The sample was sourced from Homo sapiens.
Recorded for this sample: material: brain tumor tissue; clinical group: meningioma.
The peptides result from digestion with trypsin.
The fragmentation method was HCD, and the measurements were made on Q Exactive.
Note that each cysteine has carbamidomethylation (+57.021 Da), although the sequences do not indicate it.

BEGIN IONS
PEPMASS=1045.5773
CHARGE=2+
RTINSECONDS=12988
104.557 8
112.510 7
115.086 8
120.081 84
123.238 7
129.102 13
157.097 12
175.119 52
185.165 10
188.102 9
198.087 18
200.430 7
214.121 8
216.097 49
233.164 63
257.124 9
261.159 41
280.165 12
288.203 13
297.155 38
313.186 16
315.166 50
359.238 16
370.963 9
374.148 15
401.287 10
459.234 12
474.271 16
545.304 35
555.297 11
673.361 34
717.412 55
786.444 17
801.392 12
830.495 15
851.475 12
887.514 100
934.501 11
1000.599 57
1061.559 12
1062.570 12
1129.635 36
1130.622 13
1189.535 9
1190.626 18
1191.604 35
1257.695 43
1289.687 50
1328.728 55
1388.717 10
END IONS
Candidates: {"FLFGPSLAQELGLGCVLIR": "secure, 99%"}
Elemental formula: C97H156N24O25S | Theoretical neutral mass: 2089.1394 Da | Precursor error: +0.3 ppm | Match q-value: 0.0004 | Protein: Adenine phosphoribosyltransferase (APRT, P07741) | Cleavage: one end was not made by the enzyme
Matched peaks: 120.081 [Imm-F], 175.119 [y1], 233.164 [a2], 261.159 [b2], 288.203 [y2], 313.186 [LAQ internal], 401.287 [y3], 717.412 [y6], 830.495 [y7], 887.514 [y8], 1000.599 [y9], 1129.635 [y10], 1257.695 [y11], 1328.728 [y12]